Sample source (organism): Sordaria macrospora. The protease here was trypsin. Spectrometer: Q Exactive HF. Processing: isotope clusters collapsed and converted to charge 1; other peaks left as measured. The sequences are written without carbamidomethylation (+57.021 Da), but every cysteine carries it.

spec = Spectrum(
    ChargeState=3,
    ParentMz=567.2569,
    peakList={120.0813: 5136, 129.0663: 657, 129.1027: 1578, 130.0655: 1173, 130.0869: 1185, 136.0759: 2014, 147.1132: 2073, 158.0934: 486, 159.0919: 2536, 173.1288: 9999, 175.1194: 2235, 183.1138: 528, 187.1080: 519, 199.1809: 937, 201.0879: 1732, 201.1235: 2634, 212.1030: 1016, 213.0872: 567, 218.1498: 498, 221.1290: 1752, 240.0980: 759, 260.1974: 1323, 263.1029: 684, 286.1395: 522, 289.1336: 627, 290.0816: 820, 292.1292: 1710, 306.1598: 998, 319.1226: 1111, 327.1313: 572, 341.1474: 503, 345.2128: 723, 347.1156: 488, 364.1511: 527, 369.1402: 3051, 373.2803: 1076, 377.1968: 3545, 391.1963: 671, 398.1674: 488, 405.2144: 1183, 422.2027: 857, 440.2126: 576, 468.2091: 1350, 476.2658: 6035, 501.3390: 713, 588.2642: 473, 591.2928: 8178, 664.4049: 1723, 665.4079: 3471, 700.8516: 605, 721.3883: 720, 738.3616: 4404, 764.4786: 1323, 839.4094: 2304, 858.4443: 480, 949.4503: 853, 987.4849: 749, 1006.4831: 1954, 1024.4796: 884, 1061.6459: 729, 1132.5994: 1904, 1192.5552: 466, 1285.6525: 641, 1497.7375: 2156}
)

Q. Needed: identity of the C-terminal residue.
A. R (arginine).

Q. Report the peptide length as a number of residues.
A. 15 residues.

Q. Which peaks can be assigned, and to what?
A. 175.1194: y_1; 306.1598: y_2; 377.1968: y_3; 476.2658: y_4; 591.2928: y_5; 738.3616: y_6; 839.4094: y_7; 201.1235: b_2; 158.0934: y_1-NH3; 289.1336: y_2-NH3; 949.4503: y_9-H2O; 1006.4831: y_10-H2O; 1192.5552: y_11-H2O; 183.1138: b_2-H2O; 173.1288: a_2; 129.0663: internal-GA; 263.1029: internal-FD; 286.1395: internal-DVA; 290.0816: internal-EC; 319.1226: internal-CW-CO; 347.1156: internal-CW; 364.1511: internal-TFD; 120.0813: imm(F); 159.0919: imm(W)

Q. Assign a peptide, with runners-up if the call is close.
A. SLECWGGATFDVAMR 0.99

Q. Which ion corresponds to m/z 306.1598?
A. m/z 306.1598 corresponds to y_2, i.e. the last 2 residues (MR), charge 1+.

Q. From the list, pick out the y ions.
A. y1, y2, y3, y4, y5, y6 and y7.

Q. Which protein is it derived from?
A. Pyruvate carboxylase (SMACR_05967, A0A8S8ZUM7), residues 576 to 590.